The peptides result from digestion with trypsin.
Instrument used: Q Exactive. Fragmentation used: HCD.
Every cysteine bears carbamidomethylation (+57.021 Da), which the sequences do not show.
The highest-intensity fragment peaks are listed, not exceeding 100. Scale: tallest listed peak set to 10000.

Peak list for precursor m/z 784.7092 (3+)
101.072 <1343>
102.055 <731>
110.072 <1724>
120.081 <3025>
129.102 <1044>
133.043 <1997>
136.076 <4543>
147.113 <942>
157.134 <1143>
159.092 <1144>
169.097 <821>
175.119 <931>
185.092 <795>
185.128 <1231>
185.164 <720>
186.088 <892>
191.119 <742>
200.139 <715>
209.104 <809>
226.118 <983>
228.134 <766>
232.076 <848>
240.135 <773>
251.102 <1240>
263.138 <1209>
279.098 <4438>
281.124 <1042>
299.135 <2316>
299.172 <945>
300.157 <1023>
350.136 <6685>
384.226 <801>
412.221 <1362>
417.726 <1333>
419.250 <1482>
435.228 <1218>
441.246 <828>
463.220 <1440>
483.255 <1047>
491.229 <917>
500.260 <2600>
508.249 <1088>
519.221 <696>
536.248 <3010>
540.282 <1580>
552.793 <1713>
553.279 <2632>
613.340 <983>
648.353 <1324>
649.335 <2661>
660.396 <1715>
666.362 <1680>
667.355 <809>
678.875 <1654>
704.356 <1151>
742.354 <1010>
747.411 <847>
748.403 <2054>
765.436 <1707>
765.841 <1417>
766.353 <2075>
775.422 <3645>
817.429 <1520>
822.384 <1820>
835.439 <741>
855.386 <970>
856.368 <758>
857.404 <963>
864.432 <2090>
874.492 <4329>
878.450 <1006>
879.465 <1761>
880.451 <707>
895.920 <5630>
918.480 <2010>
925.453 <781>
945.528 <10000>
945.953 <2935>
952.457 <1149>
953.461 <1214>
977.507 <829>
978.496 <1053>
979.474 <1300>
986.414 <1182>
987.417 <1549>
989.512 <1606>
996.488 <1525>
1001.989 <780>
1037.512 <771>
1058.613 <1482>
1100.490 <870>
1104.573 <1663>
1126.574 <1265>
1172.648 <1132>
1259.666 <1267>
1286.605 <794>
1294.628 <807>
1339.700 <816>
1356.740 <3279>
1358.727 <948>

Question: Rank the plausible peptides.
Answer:
* YDALVFIDECHATGFLGPNGR [99%]

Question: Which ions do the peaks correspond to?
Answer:
- 350.136: b3
- 895.920: y16^2+
- 136.076: immonium Y
- 279.098: b2
- 120.081: immonium F
- 500.260: y5
- 918.480: y9
- 133.043: immonium C(cam)
- 822.384: y15^2+
- 110.072: immonium H
- 989.512: y10
- 817.429: y8
- 463.220: b4
- 765.841: y14^2+
- 1126.574: y11
- 251.102: a2
- 300.157: internal DAL
- 613.340: y6
- 175.119: y1
- 1286.605: y12
- 1001.989: y18^2+
- 1037.512: y19^2+
- 102.055: immonium E

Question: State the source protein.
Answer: 2-amino-3-ketobutyrate coenzyme A ligase, mitochondrial (GCAT, A0A8V0YA85, Gallus gallus), residues 224 to 244.

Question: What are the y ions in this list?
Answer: y1, y5, y6, y8, y9, y10, y11, y12, y14, y15, y16, y18 and y19.

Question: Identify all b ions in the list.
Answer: b2, b3 and b4.